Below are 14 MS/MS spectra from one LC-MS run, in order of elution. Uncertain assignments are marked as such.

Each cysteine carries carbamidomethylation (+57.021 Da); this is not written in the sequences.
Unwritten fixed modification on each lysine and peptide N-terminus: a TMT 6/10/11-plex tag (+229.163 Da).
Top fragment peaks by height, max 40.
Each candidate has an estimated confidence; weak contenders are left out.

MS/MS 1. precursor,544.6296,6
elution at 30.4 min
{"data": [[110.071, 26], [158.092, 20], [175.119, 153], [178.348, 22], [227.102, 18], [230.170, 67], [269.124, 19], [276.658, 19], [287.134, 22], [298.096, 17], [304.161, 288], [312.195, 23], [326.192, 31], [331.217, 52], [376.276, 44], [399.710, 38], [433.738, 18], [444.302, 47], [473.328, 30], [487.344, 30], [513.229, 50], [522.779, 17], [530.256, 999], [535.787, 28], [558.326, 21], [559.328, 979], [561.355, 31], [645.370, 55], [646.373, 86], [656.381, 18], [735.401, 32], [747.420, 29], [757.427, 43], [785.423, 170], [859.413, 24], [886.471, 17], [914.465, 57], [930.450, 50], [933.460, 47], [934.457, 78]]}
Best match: none found

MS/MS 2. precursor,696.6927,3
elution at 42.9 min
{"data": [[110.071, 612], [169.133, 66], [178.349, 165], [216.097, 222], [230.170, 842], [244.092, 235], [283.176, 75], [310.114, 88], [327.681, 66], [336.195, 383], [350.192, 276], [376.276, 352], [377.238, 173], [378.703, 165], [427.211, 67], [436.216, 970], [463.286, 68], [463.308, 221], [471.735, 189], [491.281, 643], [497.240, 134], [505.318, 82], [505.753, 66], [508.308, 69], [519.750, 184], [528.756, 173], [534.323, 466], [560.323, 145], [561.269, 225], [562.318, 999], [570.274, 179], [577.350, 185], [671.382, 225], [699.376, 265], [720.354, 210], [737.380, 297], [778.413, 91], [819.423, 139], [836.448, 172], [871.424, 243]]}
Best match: none found

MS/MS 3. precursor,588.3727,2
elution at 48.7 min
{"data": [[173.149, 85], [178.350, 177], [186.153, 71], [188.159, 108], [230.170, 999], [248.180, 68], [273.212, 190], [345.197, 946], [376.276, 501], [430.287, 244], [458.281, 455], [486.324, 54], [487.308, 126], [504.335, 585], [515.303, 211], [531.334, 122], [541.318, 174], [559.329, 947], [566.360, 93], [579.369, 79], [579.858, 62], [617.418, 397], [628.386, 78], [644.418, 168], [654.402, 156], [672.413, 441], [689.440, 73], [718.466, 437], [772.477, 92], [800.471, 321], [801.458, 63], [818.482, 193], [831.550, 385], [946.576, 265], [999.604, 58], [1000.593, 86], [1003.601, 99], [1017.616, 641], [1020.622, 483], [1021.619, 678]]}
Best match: not identified

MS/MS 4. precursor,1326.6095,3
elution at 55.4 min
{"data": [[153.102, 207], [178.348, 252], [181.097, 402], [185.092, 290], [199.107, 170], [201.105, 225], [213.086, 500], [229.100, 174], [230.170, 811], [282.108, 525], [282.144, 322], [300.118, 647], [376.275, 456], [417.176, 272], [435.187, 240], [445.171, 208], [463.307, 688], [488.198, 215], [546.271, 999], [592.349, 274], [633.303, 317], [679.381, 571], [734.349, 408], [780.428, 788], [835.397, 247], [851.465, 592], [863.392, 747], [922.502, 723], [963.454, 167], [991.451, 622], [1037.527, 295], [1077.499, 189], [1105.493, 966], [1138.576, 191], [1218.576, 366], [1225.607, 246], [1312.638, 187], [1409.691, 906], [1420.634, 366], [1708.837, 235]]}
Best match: unknown
Several fragments fit a peptide of similar m/z: SNDSTEQNLSDGTPMPDSYPTTPSSTDAATSESK, charge 3, m/z 1326.27; its peaks: 376.275 y1; 463.307 y2; 546.271 b3; 592.349 y3; 633.303 b4; 679.381 y4; 734.349 b5; 780.428 y5; 851.465 y6; 863.392 b6; 922.502 y7; 991.451 b7; 1037.527 y8; 1105.493 b8; 1138.576 y9; 1218.576 b9; 1225.607 y10; 1312.638 y11; 1409.691 y12; 1420.634 b11; 1708.837 y15

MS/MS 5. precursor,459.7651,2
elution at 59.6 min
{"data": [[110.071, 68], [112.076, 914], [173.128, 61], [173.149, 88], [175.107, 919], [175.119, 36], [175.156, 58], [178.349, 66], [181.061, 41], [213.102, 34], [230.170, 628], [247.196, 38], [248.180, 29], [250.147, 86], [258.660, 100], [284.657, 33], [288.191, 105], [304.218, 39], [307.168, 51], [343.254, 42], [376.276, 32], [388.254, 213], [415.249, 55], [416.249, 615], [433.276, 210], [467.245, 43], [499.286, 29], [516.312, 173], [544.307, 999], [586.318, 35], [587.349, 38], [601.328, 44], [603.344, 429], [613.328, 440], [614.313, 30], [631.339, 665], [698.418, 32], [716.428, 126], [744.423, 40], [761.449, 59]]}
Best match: no reliable match

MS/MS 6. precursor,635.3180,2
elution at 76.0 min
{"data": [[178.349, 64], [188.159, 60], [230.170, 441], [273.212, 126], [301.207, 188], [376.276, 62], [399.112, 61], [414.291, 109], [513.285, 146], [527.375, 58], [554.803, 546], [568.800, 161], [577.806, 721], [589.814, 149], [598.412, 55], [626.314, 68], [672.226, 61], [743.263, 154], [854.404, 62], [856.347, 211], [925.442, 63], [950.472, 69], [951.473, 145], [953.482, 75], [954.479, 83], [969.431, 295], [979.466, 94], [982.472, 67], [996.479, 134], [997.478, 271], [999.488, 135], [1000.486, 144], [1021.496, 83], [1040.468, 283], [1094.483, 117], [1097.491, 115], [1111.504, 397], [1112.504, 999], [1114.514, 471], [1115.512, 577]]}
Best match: no reliable match

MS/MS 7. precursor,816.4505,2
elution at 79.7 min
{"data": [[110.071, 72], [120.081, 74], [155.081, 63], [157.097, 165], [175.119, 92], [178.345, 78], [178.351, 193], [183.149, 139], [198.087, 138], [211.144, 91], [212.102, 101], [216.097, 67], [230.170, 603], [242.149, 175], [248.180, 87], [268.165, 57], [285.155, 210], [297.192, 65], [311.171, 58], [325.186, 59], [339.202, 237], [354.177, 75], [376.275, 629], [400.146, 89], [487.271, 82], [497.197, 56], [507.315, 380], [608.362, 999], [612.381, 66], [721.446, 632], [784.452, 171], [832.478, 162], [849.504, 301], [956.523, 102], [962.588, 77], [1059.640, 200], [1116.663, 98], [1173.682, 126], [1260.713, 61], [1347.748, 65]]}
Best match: unidentified

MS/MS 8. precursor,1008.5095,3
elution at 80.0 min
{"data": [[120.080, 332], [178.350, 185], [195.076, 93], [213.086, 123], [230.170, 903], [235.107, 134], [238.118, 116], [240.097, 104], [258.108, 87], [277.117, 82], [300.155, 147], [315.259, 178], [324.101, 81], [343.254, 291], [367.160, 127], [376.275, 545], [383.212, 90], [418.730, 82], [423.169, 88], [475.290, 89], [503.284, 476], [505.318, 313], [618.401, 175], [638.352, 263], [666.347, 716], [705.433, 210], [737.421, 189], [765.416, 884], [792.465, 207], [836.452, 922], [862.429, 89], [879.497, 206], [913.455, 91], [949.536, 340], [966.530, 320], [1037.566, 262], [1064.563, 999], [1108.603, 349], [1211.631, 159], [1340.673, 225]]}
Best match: none found

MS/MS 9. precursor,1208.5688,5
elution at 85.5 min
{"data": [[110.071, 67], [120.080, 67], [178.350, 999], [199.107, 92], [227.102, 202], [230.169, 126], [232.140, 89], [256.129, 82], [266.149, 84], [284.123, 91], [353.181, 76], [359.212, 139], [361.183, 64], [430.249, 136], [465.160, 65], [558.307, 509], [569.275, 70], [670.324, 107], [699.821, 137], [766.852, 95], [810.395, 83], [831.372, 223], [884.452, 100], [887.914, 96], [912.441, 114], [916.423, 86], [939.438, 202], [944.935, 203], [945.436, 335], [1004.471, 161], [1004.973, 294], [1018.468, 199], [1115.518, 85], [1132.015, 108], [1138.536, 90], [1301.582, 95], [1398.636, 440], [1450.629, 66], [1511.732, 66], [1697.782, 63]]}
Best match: no peptide assigned

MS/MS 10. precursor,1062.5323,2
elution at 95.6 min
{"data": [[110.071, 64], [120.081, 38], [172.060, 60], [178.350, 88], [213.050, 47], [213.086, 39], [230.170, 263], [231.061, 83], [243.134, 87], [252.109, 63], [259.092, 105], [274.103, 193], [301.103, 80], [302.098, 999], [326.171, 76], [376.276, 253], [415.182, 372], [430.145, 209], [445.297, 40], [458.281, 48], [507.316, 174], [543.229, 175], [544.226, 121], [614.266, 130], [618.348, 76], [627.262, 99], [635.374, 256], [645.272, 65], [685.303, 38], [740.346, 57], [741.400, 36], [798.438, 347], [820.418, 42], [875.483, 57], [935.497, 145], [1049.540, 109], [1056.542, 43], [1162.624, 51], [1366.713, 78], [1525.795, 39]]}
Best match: no confident match

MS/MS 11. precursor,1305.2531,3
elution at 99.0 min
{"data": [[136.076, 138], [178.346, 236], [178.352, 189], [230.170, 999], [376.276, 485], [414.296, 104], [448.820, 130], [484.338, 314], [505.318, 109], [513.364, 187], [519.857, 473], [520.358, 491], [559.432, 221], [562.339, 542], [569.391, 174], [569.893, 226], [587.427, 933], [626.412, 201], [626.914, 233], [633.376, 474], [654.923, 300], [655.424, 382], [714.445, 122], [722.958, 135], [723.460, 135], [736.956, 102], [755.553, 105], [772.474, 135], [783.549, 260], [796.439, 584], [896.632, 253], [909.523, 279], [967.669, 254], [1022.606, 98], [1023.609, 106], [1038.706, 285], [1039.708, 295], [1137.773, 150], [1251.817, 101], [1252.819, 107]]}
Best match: no peptide assigned

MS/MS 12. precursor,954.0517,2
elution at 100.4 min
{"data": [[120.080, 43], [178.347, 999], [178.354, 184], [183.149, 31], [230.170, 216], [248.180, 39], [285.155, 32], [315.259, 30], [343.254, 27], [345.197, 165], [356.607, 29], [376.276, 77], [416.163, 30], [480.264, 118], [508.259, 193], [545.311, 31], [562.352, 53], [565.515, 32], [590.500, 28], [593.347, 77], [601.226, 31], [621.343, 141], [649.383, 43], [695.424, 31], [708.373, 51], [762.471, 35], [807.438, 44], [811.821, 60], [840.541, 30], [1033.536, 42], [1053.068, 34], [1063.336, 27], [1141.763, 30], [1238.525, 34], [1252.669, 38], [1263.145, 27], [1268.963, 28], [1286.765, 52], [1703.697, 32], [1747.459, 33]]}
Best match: DYIPLNSILSWK (fairly confident, 95%)
Calculated mass: 1906.0970 Da; Precursor error: -4.3 ppm; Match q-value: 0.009
Annotated peaks: 376.276 y1; 562.352 y2; 649.383 y3; 762.471 y4; 1286.765 y9; 345.197 b1; 508.259 b2; 621.343 b3; 480.264 a2; 593.347 a3; 230.170 tag ion

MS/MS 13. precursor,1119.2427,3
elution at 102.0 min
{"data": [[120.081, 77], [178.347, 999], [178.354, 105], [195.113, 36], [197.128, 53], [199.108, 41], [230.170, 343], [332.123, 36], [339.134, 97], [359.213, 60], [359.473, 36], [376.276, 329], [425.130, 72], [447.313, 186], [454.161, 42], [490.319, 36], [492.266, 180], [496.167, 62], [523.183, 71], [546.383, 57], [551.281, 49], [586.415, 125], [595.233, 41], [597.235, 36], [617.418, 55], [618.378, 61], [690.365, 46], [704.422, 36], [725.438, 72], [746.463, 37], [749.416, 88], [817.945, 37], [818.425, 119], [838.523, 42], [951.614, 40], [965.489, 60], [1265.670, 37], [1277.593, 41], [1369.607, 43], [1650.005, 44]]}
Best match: FDPTQFQDCIIQGLTETGTDLEAVAK (fairly confident, 90%)
Calculated mass: 3354.7059 Da; Precursor error: +0.1 ppm; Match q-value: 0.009
Annotated peaks: 376.276 y1; 447.313 y2; 546.383 y3; 617.418 y4; 746.463 y5; 492.266 b2; 690.365 b4; 818.425 b5; 965.489 b6; 120.081 immonium F; 230.170 tag ion

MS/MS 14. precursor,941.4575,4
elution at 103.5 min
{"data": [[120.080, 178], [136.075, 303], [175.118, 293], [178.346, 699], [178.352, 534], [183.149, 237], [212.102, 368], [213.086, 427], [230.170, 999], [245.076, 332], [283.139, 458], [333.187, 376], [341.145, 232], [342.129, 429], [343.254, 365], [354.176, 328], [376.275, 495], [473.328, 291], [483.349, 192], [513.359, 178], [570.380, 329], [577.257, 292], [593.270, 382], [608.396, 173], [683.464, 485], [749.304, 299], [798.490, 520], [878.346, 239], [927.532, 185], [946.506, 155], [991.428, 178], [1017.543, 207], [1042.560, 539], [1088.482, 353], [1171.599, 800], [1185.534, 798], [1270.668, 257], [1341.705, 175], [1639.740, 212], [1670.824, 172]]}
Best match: no confident match

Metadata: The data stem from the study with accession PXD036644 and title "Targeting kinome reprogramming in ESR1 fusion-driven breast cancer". Species listed for the study: Homo sapiens and Mus musculus. The study profiles proteome, phosphoproteome and enriched kinome of estrogen receptor-positive breast cancer patient-derived xenograft tumors, including ESR1 fusion-driven models, to find kinase reprogramming that could be targeted. Tumors were compared in multiplexed TMT experiments with deep fractionation and by targeted kinobead assays. Conditions of this sample: material: patient-derived xenograft tumor; clinical group: ER-positive breast cancer; fraction: 05. Enzyme: trypsin. Acquisition: HCD on LTQ Orbitrap.